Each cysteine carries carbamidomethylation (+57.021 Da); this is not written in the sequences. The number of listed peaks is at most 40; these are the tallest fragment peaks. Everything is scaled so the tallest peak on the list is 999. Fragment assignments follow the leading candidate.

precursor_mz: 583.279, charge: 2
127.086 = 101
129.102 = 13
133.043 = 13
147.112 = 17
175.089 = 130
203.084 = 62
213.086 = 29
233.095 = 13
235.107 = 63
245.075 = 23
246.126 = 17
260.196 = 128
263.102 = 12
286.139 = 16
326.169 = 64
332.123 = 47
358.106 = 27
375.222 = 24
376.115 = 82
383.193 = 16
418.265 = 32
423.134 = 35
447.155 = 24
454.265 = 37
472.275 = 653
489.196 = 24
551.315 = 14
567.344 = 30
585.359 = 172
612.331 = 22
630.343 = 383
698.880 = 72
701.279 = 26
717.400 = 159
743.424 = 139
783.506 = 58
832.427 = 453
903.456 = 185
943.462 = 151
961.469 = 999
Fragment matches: 147.112 y1, 418.265 y4, 630.343 y6, 743.424 y7, 903.456 y8, 263.102 b2, 423.134 b3, 129.102 y1-H2O, 612.331 y6-H2O, 235.107 a2, 133.043 immonium C(cam)
Top candidate: DFCLPDGLTK
Assignment confidence: 98%
Not ruled out: none
PTMs: only the fixed ones
Calculated monoisotopic mass: 1164.5485 Da
Intensity explained: 20%
Cleavages seen: 5 of 9
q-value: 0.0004
Observed mass: 1164.543 Da
Stretches of unproven order: D1-F2, P5-D6, G7-T9

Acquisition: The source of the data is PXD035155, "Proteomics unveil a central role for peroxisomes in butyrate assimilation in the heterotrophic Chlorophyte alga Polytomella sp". The sample under study is from Polytomella sp. SAG 198.80. The sample: strain: SAG 198.80; material: cells; medium: HBP medium with butyrate (1 gC/L); time: exponential growth phase. The protein sample was treated with trypsin for digestion. The data come from Q Exactive HF.